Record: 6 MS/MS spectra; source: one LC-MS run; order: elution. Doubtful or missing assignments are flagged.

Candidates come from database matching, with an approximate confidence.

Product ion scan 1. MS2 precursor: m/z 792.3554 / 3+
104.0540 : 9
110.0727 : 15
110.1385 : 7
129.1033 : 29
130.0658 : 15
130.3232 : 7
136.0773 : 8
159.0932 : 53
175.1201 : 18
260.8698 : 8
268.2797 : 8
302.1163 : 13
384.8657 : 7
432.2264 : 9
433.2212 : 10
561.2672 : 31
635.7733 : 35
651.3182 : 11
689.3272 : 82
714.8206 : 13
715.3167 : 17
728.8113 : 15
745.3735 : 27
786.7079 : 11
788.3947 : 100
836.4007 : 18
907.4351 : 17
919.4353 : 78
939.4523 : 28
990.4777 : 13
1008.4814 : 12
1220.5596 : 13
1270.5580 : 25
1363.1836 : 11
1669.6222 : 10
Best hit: IGEVHDGQATM(+15.99)DWMVQEQER (99%)
Fragment assignments:
m/z 788.3947: y6
m/z 689.3272: y5
m/z 919.4353: y7
m/z 159.0932: W immonium
m/z 635.7733: b12(2+)
m/z 561.2672: y4
m/z 1270.5580: b12
m/z 175.1201: y1
m/z 836.4007: b8
m/z 907.4351: b9
m/z 110.0727: H immonium
m/z 728.8113: b13(2+)
m/z 1220.5596: y9
m/z 990.4777: b10-H2O
m/z 302.1163: int DW
m/z 1008.4814: b10
m/z 651.3182: b6
m/z 432.2264: y3
m/z 104.0540: M immonium

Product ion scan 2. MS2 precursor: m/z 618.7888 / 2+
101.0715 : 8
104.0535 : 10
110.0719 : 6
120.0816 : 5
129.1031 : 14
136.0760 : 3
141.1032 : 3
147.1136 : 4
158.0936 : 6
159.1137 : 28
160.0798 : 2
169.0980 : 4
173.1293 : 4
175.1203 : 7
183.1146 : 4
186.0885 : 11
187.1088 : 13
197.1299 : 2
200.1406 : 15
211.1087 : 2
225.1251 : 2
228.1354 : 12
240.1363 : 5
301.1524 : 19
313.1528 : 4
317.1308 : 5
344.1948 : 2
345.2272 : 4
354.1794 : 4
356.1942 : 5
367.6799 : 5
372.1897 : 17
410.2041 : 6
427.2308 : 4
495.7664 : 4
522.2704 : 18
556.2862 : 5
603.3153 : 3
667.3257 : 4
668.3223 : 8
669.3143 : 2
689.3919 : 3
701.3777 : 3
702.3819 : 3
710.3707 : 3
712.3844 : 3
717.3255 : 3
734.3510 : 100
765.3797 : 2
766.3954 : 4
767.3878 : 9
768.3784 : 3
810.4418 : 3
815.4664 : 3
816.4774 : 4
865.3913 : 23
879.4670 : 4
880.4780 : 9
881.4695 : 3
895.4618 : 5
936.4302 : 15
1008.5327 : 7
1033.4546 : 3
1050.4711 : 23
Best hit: SVNAMPDFAER (99%)
Fragment assignments:
m/z 734.3510: y6
m/z 159.1137: a2
m/z 1050.4711: y9
m/z 865.3913: y7
m/z 301.1524: b3
m/z 522.2704: y4
m/z 372.1897: b4
m/z 936.4302: y8
m/z 187.1088: b2
m/z 186.0885: int NA
m/z 104.0535: M immonium
m/z 175.1203: y1
m/z 158.0936: y1-NH3
m/z 317.1308: int NAM
m/z 367.6799: y6(2+)
m/z 120.0816: F immonium
m/z 169.0980: b2-H2O
m/z 354.1794: b4-H2O
m/z 717.3255: y6-NH3
m/z 1033.4546: y9-NH3
m/z 344.1948: a4

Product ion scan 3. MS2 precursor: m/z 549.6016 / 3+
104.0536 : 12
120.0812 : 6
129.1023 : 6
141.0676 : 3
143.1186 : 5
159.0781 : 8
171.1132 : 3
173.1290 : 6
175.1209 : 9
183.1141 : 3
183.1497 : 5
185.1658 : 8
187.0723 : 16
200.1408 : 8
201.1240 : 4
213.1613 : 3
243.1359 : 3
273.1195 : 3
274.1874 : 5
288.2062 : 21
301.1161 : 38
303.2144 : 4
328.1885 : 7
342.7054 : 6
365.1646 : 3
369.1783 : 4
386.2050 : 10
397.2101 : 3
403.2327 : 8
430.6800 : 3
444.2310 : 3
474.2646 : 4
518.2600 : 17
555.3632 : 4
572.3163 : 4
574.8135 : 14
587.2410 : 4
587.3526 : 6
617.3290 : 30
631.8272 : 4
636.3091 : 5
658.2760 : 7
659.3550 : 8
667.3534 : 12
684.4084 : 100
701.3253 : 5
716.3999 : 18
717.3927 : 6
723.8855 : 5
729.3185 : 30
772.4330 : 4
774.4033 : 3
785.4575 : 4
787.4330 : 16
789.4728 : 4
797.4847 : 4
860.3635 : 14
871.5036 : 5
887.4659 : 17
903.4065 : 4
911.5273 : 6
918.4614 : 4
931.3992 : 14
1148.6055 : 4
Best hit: GRDEEAAMAVVDEVR (99%)
Fragment assignments:
m/z 617.3290: y5
m/z 729.3185: b7
m/z 716.3999: y6
m/z 518.2600: y4
m/z 787.4330: y7
m/z 931.3992: b9
m/z 860.3635: b8
m/z 104.0536: M immonium
m/z 386.2050: y3-NH3
m/z 175.1209: y1
m/z 403.2327: y3
m/z 658.2760: b6
m/z 701.3253: a7
m/z 274.1874: y2
m/z 587.2410: b5
m/z 918.4614: y8
m/z 903.4065: a9
m/z 365.1646: b7(2+)
m/z 430.6800: b8(2+)

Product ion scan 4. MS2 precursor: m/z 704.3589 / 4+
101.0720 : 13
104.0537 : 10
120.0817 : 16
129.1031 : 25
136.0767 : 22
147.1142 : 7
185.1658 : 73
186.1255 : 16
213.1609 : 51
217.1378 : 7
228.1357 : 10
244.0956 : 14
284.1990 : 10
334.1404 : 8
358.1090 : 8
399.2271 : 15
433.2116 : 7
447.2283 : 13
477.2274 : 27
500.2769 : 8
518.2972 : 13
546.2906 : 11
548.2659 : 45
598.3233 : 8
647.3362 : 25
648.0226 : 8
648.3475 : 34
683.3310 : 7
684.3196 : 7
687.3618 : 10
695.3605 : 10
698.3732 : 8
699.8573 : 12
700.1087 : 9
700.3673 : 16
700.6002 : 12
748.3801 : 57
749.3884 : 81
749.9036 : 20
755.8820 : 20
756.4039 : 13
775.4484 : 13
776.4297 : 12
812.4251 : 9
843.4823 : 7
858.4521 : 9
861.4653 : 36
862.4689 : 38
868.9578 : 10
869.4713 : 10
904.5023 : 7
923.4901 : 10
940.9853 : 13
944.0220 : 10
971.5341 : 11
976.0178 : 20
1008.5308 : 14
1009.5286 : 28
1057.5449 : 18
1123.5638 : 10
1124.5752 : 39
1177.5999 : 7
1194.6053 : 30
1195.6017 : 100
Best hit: QDMLNVYDVLLHDHVVM(+15.99)MKDAALK (70%); alternatively QDMLNVYDVLLHDHVVMM(+15.99)KDAALK (15%)
Same sequence; the site is what is uncertain.
Fragment assignments, taking the likeliest candidate:
m/z 129.1031: y1-H2O
m/z 136.0767: Y immonium
m/z 976.0178: y17(2+)
m/z 755.8820: y13(2+)
m/z 1057.5449: y18(2+)
m/z 244.0956: b2
m/z 101.0720: a1
m/z 699.8573: p-H2O(4+)
m/z 776.4297: y7
m/z 104.0537: M immonium
m/z 923.4901: y8
m/z 944.0220: y17-CH4SO(2+)
m/z 868.9578: y15(2+)
m/z 687.3618: y12(2+)
m/z 700.1087: p-NH3(4+)
m/z 812.4251: y14(2+)
m/z 500.2769: y5-NH3
m/z 358.1090: b3-NH3
m/z 147.1142: y1
m/z 683.3310: b6-H2O

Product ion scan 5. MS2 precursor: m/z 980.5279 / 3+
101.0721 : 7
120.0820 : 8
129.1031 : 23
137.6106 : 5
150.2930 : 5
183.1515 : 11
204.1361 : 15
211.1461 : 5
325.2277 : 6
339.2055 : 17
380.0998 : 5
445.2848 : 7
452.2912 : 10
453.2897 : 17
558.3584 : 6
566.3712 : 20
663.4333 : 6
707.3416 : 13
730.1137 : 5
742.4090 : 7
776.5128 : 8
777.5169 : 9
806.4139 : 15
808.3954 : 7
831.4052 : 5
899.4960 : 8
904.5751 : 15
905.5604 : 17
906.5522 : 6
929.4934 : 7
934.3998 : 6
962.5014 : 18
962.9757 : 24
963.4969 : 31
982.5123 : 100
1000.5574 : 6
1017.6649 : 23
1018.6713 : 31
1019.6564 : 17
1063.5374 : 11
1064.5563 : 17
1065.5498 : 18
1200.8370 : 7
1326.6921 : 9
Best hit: LGAKPVPLQLPIGSEDNFTGVVDM(+15.99)IQGK (90%)
Fragment assignments:
m/z 1017.6649: b10
m/z 129.1031: y1-H2O
m/z 566.3712: b6
m/z 962.5014: y9
m/z 339.2055: int PLQ
m/z 904.5751: b9
m/z 806.4139: y7
m/z 204.1361: y2
m/z 707.3416: y6
m/z 1063.5374: y10
m/z 452.2912: int PLQL
m/z 776.5128: b8
m/z 120.0820: F immonium
m/z 445.2848: y4
m/z 101.0721: Q immonium
m/z 663.4333: b7
m/z 325.2277: int KPV

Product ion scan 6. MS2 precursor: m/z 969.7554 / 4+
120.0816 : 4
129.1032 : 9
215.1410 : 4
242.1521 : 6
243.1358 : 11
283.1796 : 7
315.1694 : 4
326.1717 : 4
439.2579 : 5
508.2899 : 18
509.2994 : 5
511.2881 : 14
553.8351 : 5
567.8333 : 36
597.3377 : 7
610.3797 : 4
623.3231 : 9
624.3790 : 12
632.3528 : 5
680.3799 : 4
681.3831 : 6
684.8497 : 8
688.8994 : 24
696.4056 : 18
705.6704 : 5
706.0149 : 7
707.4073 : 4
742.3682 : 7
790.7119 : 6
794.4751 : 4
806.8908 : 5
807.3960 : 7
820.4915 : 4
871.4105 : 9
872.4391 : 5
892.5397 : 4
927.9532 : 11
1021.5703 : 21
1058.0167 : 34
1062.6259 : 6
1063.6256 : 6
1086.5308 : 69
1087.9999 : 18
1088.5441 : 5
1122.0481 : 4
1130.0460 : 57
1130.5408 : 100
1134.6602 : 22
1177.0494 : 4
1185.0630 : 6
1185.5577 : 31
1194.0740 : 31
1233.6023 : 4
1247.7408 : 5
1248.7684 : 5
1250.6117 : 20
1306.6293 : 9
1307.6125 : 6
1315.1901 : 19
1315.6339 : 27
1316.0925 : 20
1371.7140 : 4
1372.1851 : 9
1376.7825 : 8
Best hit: LSNPGKVPVEIIEIQSGPYLEEDDIVRFDDIYGR (99%)
Fragment assignments:
m/z 1130.5408: y19(2+) iso1
m/z 1086.5308: y18(2+)
m/z 1130.0460: y19(2+)
m/z 567.8333: b11(2+)
m/z 1058.0167: y17(2+)
m/z 1185.5577: y20-NH3(2+)
m/z 1194.0740: y20(2+)
m/z 688.8994: b13(2+)
m/z 1134.6602: b11
m/z 1021.5703: b10
m/z 1250.6117: y21(2+)
m/z 696.4056: b7
m/z 508.2899: y4
m/z 511.2881: b10(2+)
m/z 624.3790: b12(2+)
m/z 243.1358: int EI
m/z 927.9532: y15(2+)
m/z 623.3231: y5
m/z 871.4105: y14(2+)
m/z 1306.6293: y22-NH3(2+)
m/z 684.8497: y11(2+)
m/z 1376.7825: b13
m/z 283.1796: int PGK
m/z 597.3377: b6
m/z 742.3682: y12(2+)
m/z 807.3960: y13(2+) iso1
m/z 681.3831: int PVEIIE
m/z 1185.0630: y20-H2O(2+)
m/z 242.1521: int IQ
m/z 806.8908: y13(2+)
m/z 439.2579: int PVEI
m/z 705.6704: y17(3+)
m/z 1247.7408: b12
m/z 680.3799: b13-NH3(2+)
m/z 326.1717: int PVE
m/z 120.0816: F immonium
m/z 315.1694: b3
m/z 215.1410: int EI-CO
m/z 892.5397: b9

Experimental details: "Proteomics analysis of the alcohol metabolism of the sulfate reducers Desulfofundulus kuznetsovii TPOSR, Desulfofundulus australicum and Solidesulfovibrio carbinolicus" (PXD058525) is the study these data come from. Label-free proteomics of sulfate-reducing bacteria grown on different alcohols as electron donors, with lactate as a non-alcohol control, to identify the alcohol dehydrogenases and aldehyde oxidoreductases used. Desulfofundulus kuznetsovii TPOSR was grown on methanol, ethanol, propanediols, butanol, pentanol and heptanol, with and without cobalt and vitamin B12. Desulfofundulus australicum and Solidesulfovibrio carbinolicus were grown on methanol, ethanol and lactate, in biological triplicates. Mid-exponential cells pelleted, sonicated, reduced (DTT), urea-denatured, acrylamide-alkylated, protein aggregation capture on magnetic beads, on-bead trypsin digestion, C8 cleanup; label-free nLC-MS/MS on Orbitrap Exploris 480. The sample: material: cells; genotype: wild type; treatment: electron donor: ethanol; dose: 20 mM; medium: sulfate basal medium with cobalt and vitamin B12; time: mid-exponential phase. Cleavage enzyme: trypsin. The instrument in this experiment was Orbitrap Exploris 480; ions were fragmented by HCD.